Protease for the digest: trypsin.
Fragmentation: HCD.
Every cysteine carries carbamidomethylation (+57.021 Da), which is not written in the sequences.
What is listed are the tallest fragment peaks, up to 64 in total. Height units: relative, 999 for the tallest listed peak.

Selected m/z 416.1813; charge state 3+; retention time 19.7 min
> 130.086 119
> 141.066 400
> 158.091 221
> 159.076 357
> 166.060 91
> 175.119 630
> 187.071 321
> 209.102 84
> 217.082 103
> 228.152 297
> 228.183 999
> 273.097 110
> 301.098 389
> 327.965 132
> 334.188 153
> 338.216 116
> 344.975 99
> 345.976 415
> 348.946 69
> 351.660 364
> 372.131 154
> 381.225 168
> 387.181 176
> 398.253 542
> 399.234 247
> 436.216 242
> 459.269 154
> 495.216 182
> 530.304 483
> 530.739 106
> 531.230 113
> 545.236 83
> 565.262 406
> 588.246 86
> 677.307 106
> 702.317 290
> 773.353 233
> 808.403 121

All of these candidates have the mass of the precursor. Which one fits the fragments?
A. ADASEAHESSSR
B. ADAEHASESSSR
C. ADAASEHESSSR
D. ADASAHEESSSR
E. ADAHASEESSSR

A; ADASEAHESSSR. The b and y ion matches total 11 for A, 7 for B, 9 for C, 7 for D and 7 for E.

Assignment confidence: 99%
Identified fragments:
158.091 → y1-NH3
159.076 → a2
175.119 → y1
187.071 → b2
351.660 → y6(2+)
387.181 → y7(2+)
436.216 → y4
495.216 → y9(2+)
530.739 → y10(2+)
565.262 → y5
588.246 → y11(2+)
702.317 → y6
773.353 → y7